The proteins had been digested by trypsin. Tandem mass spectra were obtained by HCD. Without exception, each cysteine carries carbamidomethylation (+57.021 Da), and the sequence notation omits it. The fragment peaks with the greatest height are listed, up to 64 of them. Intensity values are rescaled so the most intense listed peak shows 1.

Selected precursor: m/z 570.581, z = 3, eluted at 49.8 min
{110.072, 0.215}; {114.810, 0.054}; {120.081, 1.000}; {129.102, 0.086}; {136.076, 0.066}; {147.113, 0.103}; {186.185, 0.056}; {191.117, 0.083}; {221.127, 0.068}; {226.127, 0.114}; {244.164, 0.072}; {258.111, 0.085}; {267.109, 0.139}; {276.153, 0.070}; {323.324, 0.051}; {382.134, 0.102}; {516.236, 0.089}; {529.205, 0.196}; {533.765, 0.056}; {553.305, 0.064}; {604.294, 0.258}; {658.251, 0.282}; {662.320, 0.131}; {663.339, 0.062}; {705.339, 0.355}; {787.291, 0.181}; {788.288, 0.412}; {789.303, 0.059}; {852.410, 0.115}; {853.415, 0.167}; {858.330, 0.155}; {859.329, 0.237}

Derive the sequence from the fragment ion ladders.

Precursor m/z 570.581, charge 3+, neutral mass 1708.721 Da.

Here is the y series, read from the C-terminus and starting from water plus a proton (19.018):
y1 147.113: +128.095 = K
y2 276.153: +129.040 = E
y? 604.294: +328.141 = an unassigned stretch
y? 705.339: +101.045 = T
y? 852.410: +147.071 = F
Going from the last y ion to the whole peptide (MH+): 857.32 = an unassigned stretch

b series read N-terminus first; origin at a proton (1.007):
b2 267.109: +266.102 = a mass that would fit E + H
b3 382.134: +115.025 = D
b4 529.205: +147.071 = F
b5 658.251: +129.046 = E
b6 787.291: +129.040 = E
b7 858.330: +71.039 = A

These steps get as far as {266.102}DFEEAFT{328.141}EK, leaving the gaps open.

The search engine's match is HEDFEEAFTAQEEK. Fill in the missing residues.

- HE: calculated 266.102, observed 266.102
- AQE: calculated 328.138, observed 328.141
Peptide mass: 1708.722 Da (calculated).

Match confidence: very high, 99%
Peak labels:
110.07	imm. H
120.08	imm. F
129.10	y1-H2O
147.11	y1
267.11	b2
276.15	y2
382.13	b3
516.24	y4-NH3
529.21	b4
604.29	y5
658.25	b5
705.34	y6
787.29	b6
852.41	y7
858.33	b7